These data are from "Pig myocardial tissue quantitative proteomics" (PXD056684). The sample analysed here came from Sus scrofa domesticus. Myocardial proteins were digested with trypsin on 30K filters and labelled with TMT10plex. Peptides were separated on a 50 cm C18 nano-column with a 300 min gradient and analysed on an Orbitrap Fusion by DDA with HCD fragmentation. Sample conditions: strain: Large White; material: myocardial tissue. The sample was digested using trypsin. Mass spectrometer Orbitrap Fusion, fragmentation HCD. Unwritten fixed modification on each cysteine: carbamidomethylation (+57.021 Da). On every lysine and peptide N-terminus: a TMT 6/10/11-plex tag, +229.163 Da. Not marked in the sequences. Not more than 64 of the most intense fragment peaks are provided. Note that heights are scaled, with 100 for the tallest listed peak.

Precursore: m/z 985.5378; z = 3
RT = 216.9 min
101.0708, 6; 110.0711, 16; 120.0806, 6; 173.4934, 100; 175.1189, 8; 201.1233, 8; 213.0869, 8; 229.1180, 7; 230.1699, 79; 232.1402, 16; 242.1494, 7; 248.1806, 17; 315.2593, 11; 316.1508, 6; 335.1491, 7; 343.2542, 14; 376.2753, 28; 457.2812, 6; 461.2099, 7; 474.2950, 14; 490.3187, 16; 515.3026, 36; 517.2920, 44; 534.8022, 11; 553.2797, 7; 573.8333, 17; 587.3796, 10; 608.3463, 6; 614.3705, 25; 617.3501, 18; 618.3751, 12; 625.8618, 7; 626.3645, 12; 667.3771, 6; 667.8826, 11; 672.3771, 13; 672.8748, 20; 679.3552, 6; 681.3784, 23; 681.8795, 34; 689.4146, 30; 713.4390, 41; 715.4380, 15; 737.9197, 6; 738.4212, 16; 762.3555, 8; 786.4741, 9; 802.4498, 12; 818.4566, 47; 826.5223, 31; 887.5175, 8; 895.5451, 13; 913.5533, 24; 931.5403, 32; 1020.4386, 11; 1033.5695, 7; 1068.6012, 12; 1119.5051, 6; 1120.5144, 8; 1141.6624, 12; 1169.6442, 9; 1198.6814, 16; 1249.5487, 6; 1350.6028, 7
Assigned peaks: {"y1": 376.2753, "y2": 490.3187, "y3": 618.3751, "y4": 689.4146, "y5": 818.4566, "y6": 931.5403, "y7": 1068.6012, "y7²⁺": 534.8022, "y8": 1169.6442, "y10²⁺": 679.3552, "b1": 343.2542, "b3": 515.3026, "b4": 614.3705, "b5": 713.4390, "b6": 826.5223, "b7": 913.5533, "b9": 1141.6624, "b10": 1198.6814, "b7-H2O": 895.5451, "a1": 315.2593, "int LS": 201.1233, "int ID": 229.1180, "int SID": 316.1508, "Q immonium": 101.0708, "H immonium": 110.0711, "whole tag": 230.1699}
Best candidate: IGDVVLSIDGISAQGMTHLEAQNK
Match confidence: almost certain
Formula: C122[13C]8H218N32[15N]2O41S
Theoretical neutral mass: 2953.5949 Da
Intensity explained: 50%
Backbone bonds with an ion: 17 of 23
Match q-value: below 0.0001
From protein: PDZ and LIM domain 5 (PDLIM5, A0A8D1KNL1)
Residues: 46-69
Protein's organism: Sus scrofa
Observed mass: 2953.592 Da
Probable second peptide in the scan: KMEADLSQLQTEVEEAVQECR (3+), giving y1 175.1189, y2 335.1491, y6 762.3555, y8 1020.4386, b5 1033.5695, y9 1119.5051